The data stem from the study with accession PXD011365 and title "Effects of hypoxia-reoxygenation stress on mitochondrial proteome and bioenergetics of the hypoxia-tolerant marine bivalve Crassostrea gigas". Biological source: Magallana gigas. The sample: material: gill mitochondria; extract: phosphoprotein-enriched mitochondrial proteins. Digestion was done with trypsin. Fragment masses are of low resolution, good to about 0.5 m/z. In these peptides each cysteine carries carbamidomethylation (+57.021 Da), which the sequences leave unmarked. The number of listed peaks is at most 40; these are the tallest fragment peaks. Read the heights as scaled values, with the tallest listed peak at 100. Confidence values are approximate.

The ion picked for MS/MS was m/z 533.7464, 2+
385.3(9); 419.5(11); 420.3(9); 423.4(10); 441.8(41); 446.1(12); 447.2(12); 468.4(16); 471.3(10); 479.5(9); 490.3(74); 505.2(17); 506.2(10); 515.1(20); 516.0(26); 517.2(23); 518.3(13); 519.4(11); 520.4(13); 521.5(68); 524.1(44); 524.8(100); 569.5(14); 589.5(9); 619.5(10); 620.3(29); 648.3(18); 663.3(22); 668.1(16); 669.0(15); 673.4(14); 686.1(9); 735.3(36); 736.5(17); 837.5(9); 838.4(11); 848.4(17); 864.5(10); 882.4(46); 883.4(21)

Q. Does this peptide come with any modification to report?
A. Modifications to report: none.

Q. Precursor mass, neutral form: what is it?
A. 1065.478 Da; that is (m/z − 1.00728) times 2.

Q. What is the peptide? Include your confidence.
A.
#1 SPFDDINMK	0.99

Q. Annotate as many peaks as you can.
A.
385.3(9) ?; 419.5(11) ?; 420.3(9) ?; 423.4(10) ?; 441.8(41) y7²⁺; 446.1(12) ?; 447.2(12) ?; 468.4(16) ?; 471.3(10) ?; 479.5(9) ?; 490.3(74) y8²⁺; 505.2(17) y4; 506.2(10) ?; 515.1(20) ?; 516.0(26) ?; 517.2(23) ?; 518.3(13) ?; 519.4(11) ?; 520.4(13) ?; 521.5(68) ?; 524.1(44) ?; 524.8(100) prec-H2O²⁺; 569.5(14) ?; 589.5(9) ?; 619.5(10) ?; 620.3(29) y5; 648.3(18) ?; 663.3(22) ?; 668.1(16) ?; 669.0(15) ?; 673.4(14) ?; 686.1(9) ?; 735.3(36) y6; 736.5(17) y6 iso1; 837.5(9) ?; 838.4(11) ?; 848.4(17) ?; 864.5(10) ?; 882.4(46) y7; 883.4(21) y7 iso1

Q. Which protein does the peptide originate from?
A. Zonadhesin (A0A8W8LLE1), residues 447 to 455; number of other genes with the same peptide: 4.

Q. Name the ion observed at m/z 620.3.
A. That peak, m/z 620.3, is y5: the last 5 residues (DINMK), charge 1+.